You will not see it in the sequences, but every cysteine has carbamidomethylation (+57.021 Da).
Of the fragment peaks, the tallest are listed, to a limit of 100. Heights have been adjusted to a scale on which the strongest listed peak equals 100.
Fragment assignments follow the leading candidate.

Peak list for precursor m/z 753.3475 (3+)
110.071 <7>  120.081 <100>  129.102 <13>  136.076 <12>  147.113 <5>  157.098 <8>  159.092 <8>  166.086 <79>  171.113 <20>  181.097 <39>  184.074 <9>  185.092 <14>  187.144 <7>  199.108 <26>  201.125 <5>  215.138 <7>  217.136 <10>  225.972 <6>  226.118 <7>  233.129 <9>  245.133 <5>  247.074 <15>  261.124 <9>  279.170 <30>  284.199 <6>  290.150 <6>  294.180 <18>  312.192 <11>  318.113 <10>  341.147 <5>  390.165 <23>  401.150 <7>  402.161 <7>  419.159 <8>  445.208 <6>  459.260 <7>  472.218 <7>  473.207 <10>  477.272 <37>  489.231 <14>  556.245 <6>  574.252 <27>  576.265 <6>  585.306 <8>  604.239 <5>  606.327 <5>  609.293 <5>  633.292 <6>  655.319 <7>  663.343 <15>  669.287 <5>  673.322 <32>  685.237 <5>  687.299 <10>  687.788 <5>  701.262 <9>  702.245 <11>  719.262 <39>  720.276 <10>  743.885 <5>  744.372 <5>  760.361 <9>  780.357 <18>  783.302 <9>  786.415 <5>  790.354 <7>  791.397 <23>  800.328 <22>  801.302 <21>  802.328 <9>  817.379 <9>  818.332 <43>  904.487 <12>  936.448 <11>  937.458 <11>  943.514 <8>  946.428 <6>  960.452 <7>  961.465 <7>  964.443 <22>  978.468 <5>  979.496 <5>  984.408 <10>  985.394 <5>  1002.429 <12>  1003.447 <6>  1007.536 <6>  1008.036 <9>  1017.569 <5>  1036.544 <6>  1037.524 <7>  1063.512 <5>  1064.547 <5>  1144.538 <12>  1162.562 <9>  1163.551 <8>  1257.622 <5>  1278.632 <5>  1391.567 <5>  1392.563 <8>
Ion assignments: 166.086 is y1+, 279.170 is y2+, 477.272 is y4+, 247.074 is b2+, 318.113 is b3+, 419.159 is b4+, 604.239 is b6+, 719.262 is b7+, 818.332 is b8+, 1002.429 is b10+, 1391.567 is b13+, 459.260 is y4-H2O+, 606.327 is y5-H2O+, 663.343 is y6-H2O+, 401.150 is b4-H2O+, 701.262 is b7-H2O+, 702.245 is b7-NH3+, 800.328 is b8-H2O+, 801.302 is b8-NH3+, 984.408 is b10-H2O+, 985.394 is b10-NH3+, 157.098 is int PS-CO, 171.113 is int PT-CO, 181.097 is int PT-H2O, 185.092 is int PS, 187.144 is int TI-CO, 199.108 is int PT, 215.138 is int TI, 233.129 is int PY-CO, 261.124 is int PY, 294.180 is int PTI-H2O, 312.192 is int PTI, 390.165 is int PYE, 402.161 is int TAND, 445.208 is int PSPY, 489.231 is int PYEV, 574.252 is int PSPYE, 576.265 is int PYEVS, 633.292 is int PYEVSG, 673.322 is int PSPYEV, 120.081 is Imm-F, 136.076 is Imm-Y, 1392.563 is b13+ M+1
Possible peptides:
- MDATANDVPSPYEVSGFPTIF | 0.99
Modified residues: none | Formula: C102H148N22O34S | Precursor mass error: -1.9 ppm | Intensity explained: 64% | Bond coverage: 11 of 20 | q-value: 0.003 | Neutral mass: 2257.021 Da | Residues whose order the peaks leave open: M1-D2, A5-N6, P9-S10, P11-E13, V14-F17, P18-T19

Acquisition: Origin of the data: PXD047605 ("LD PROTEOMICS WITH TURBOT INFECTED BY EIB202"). In terms of species, the sample is from Scophthalmus maximus. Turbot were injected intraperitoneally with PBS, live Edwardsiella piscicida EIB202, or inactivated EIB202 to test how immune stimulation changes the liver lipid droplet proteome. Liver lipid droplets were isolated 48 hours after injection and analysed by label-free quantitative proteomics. Conditions of this sample: material: liver lipid droplets; time: 48 hours post-injection; treatment: PBS injection (control). The digesting enzyme was trypsin. The instrument in this experiment was Q Exactive HF; ions were fragmented by HCD.